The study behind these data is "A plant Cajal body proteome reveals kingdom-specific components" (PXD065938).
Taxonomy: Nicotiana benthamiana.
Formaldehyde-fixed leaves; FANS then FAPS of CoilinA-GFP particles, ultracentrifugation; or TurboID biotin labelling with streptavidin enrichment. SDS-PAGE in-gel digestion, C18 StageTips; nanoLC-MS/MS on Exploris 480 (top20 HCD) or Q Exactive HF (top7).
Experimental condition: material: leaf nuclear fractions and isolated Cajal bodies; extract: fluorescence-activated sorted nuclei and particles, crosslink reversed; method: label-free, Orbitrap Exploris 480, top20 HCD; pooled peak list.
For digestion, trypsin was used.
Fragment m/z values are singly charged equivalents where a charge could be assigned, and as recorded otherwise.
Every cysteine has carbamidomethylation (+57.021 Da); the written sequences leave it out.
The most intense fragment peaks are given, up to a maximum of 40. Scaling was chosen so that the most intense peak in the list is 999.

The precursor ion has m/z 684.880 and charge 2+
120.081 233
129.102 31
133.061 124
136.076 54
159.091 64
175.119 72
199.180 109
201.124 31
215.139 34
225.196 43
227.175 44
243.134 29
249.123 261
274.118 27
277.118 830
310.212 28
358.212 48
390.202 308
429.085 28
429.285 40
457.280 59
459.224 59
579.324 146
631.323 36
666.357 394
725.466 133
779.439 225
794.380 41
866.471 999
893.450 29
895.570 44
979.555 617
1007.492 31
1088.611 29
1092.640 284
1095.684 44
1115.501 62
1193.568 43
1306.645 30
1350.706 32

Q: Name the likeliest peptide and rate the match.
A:
* FEIISLSGSFLR | confident, 99%

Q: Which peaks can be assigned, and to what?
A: y8 at 866.47, b2 at 277.12, y9 at 979.56, y6 at 666.36, b3 at 390.20, y10 at 1092.64, a2 at 249.12, imm F at 120.08, y7 at 779.44, y5 at 579.32, int. II-28 at 199.18, y1 at 175.12, int. II at 227.18, int. EI-28 at 215.14, int. IS at 201.12, int. EI at 243.13

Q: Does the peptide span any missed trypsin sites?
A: None were missed.

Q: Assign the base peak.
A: The peak at m/z 866.471 is the ion y8, which here means the last 8 residues (SLSGSFLR), charge 1+.

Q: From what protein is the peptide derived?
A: AT-hook motif nuclear-localized protein (LOC104232053, A0A1U7X1A4, Nicotiana sylvestris), residues 297 to 308 (shared; other genes: 1).

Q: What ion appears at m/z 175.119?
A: The peak at m/z 175.119 belongs to y1, i.e. the last residue (R), charge 1+.